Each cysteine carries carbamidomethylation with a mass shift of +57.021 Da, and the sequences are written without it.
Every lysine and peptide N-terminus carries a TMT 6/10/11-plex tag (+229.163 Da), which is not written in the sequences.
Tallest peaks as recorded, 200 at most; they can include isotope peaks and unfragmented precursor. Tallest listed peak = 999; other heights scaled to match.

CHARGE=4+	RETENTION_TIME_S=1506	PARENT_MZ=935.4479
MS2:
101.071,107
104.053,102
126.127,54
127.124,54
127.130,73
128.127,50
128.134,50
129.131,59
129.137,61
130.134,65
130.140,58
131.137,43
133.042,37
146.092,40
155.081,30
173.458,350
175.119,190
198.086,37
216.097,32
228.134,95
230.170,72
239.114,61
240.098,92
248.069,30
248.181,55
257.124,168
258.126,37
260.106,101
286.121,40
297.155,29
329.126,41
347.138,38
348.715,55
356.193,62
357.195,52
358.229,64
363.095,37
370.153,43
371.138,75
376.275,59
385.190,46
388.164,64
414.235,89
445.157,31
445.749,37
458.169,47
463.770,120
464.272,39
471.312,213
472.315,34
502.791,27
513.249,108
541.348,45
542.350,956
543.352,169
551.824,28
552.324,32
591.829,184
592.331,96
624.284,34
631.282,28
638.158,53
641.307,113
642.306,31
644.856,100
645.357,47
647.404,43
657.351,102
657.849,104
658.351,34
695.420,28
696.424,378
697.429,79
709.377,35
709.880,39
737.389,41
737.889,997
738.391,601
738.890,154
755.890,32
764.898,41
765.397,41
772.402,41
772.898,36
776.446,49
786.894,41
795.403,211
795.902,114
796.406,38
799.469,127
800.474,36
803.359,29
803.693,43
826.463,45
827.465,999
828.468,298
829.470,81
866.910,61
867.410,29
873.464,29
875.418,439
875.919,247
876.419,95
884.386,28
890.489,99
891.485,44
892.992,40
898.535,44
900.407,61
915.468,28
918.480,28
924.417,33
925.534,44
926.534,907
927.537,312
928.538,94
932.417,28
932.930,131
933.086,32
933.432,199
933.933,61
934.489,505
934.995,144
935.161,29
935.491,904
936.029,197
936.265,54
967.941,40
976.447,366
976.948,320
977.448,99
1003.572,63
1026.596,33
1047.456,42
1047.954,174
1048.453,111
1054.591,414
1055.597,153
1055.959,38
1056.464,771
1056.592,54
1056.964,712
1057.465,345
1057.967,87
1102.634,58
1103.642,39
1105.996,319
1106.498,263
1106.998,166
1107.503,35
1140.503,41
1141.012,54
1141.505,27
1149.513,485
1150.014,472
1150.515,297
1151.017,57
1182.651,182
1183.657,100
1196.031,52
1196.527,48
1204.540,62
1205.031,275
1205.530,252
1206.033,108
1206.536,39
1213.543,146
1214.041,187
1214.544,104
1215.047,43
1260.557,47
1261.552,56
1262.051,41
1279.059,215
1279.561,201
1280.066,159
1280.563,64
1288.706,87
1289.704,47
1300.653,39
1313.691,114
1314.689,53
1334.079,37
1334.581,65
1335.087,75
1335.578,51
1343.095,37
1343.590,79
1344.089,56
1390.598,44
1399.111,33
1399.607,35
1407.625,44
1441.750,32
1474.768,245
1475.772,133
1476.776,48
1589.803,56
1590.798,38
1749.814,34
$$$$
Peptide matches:
* QLAPGMVQQMQSVCSDCN(+0.98)GEGEVINEKDR [0.99]
Formula: C146[13C]8H254N42[15N]2O55S4; Theoretical neutral mass: 3737.7523 Da; Cleavages seen: 25 of 28
Ion assignments: 175.119: y1; 647.404: y3; 776.446: y4; 890.489: y5; 445.749: y5^2+; 1003.572: y6; 1102.634: y7; 551.824: y7^2+; 1288.706: y9; 644.856: y9^2+; 709.377: y10^2+; 1474.768: y11; 737.889: y11^2+; 1589.803: y12; 795.403: y12^2+; 1749.814: y13; 875.418: y13^2+; 932.930: y14^2+; 976.447: y15^2+; 1056.464: y16^2+; 1105.996: y17^2+; 1149.513: y18^2+; 1213.543: y19^2+; 1279.059: y20^2+; 1343.095: y21^2+; 358.229: b1; 471.312: b2; 542.350: b3; 696.424: b5; 827.465: b6; 926.534: b7; 1054.591: b8; 1182.651: b9; 1313.691: b10; 1441.750: b11; 873.464: y5-NH3; 786.894: y12-NH3^2+; 866.910: y13-NH3^2+; 924.417: y14-NH3^2+; 967.941: y15-NH3^2+; 1047.456: y16-H2O^2+; 1047.954: y16-NH3^2+; 1140.503: y18-H2O^2+; 1204.540: y19-H2O^2+; 1205.031: y19-NH3^2+; 1334.079: y21-H2O^2+; 799.469: a6; 898.535: a7; 1026.596: a8; 155.081: internal-PG; 198.086: internal-QS-H2O; 216.097: internal-QS; 228.134: internal-VQ; 248.069: internal-CS; 257.124: internal-QQ; 260.106: internal-QM; 286.121: internal-PGM; 329.126: internal-MQS-H2O; 347.138: internal-MQS; 356.193: internal-VQQ; 363.095: internal-CSD; 385.190: internal-PGMV; 388.164: internal-QQM; 513.249: internal-PGMVQ; 641.307: internal-PGMVQQ; 101.071: imm. Q; 104.053: imm. M; 133.042: imm. C(cam); 230.170: tag ion; 126.127: reporter ion; 127.124: reporter ion; 127.130: reporter ion; 128.127: reporter ion; 128.134: reporter ion; 129.131: reporter ion; 129.137: reporter ion; 130.134: reporter ion; 130.140: reporter ion; 131.137: reporter ion; 258.126: internal-QQ isotope; 472.315: b2 isotope; 543.352: b3 isotope; 552.324: y7^2+ isotope; 642.306: internal-PGMVQQ isotope; 645.357: y9^2+ isotope; 697.429: b5 isotope; 709.880: y10^2+ isotope; 738.391: y11^2+ isotope; 738.890: y11^2+ 2nd isotope; 795.902: y12^2+ isotope; 796.406: y12^2+ 2nd isotope; 800.474: a6 isotope; 828.468: b6 isotope; 829.470: b6 2nd isotope; 867.410: y13-NH3^2+ isotope; 875.919: y13^2+ isotope; 876.419: y13^2+ 2nd isotope; 891.485: y5 isotope; 927.537: b7 isotope; 928.538: b7 2nd isotope; 933.432: y14^2+ isotope; 933.933: y14^2+ 2nd isotope; 976.948: y15^2+ isotope; 977.448: y15^2+ 2nd isotope; 1048.453: y16-NH3^2+ isotope; 1055.597: b8 isotope; 1056.592: b8 2nd isotope; 1056.964: y16^2+ isotope; 1057.465: y16^2+ 2nd isotope; 1057.967: y16^2+ 3rd isotope; 1103.642: y7 isotope; 1106.498: y17^2+ isotope; 1106.998: y17^2+ 2nd isotope; 1107.503: y17^2+ 3rd isotope; 1141.012: y18-H2O^2+ isotope; 1141.505: y18-H2O^2+ 2nd isotope; 1150.014: y18^2+ isotope; 1150.515: y18^2+ 2nd isotope; 1151.017: y18^2+ 3rd isotope; 1183.657: b9 isotope; 1205.530: y19-NH3^2+ isotope; 1206.033: y19-NH3^2+ 2nd isotope; 1206.536: y19-NH3^2+ 3rd isotope; 1214.041: y19^2+ isotope; 1214.544: y19^2+ 2nd isotope; 1215.047: y19^2+ 3rd isotope; 1279.561: y20^2+ isotope; 1280.066: y20^2+ 2nd isotope; 1280.563: y20^2+ 3rd isotope; 1289.704: y9 isotope; 1314.689: b10 isotope; 1334.581: y21-H2O^2+ isotope; 1335.087: y21-H2O^2+ 2nd isotope; 1335.578: y21-H2O^2+ 3rd isotope; 1343.590: y21^2+ isotope; 1344.089: y21^2+ 2nd isotope; 1475.772: y11 isotope; 1476.776: y11 2nd isotope; 1590.798: y12 isotope

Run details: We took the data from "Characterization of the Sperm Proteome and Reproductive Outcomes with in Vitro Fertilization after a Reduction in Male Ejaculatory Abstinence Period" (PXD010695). Material from Homo sapiens was analysed. Recorded for this sample: material: sperm from semen; clinical group: normal. Digestion: trypsin. Which instrument and fragmentation? Orbitrap Fusion and HCD.